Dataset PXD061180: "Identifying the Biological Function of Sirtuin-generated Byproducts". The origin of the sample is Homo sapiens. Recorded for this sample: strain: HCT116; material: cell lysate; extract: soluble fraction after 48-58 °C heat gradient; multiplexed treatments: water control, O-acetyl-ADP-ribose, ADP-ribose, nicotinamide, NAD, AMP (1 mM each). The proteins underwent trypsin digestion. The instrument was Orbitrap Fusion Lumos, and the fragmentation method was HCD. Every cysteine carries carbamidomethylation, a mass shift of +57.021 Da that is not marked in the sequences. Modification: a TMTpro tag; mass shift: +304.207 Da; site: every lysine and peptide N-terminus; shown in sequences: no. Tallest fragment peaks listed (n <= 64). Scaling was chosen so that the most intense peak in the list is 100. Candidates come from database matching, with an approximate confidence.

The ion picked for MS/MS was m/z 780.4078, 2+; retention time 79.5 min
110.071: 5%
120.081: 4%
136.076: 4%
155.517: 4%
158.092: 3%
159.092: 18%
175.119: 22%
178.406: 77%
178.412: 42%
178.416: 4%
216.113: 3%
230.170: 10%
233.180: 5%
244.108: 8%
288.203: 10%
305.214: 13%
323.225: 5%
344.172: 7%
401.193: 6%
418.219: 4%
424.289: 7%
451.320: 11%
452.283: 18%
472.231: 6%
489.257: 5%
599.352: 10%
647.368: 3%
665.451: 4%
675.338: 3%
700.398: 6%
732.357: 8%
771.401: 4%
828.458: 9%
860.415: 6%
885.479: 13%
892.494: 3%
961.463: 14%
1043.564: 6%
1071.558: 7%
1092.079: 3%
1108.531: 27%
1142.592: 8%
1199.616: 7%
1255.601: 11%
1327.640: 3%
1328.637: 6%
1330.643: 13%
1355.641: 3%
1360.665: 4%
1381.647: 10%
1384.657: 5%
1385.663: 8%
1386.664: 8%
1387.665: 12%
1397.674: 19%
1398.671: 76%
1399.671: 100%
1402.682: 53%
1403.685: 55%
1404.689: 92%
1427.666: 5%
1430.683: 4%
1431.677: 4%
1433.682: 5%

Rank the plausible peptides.
FFTQGWAGWR (firm, 99%)

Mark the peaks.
{"120.081": "imm. F", "158.092": "y1-NH3", "159.092": "imm. W", "175.119": "y1", "305.214": "intact tag", "344.172": "y2-NH3", "401.193": "y3-NH3", "418.219": "y3", "424.289": "a1", "452.283": "b1", "472.231": "y4-NH3", "489.257": "y4", "599.352": "b2", "675.338": "y5", "700.398": "b3", "732.357": "y6", "771.401": "prec-H2O^2", "828.458": "b4", "860.415": "y7", "885.479": "b5", "961.463": "y8", "1043.564": "a6", "1071.558": "b6", "1108.531": "y9", "1142.592": "b7", "1199.616": "b8"}